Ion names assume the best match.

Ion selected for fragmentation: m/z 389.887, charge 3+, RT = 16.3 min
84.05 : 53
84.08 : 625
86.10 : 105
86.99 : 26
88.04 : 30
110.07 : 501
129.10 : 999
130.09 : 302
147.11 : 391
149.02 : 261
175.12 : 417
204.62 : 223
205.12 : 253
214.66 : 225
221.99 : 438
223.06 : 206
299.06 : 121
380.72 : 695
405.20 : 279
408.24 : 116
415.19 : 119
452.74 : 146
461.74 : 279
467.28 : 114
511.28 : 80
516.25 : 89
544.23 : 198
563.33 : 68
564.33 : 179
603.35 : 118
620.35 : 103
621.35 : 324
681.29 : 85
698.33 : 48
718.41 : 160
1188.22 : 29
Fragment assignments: 84.05 = imm(E-H2O) | 84.08 = imm(K-NH3) | 86.10 = imm(L/I) | 110.07 = imm(H) | 129.10 = y1-H2O | 130.09 = y1-NH3 | 147.11 = y1 | 405.20 = b6²⁺ | 415.19 = b3 | 452.74 = b7-H2O²⁺ | 461.74 = b7²⁺ | 511.28 = b8²⁺ | 544.23 = b4 | 681.29 = b5
Interpretation: REEEHKLVK
Match probability: 99%
Explained intensity: 50%
Bond coverage: 6 of 8
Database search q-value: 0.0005
Order not fixed by the main ion series: R1-E3

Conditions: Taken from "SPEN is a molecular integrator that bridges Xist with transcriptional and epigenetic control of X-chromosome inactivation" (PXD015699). This one is from Mus musculus. Sample details: material: nuclear extract; extract: GFP-trap immunoprecipitate. The proteins had been digested by trypsin. Recorded with HCD fragmentation (instrument: Q Exactive HF-X).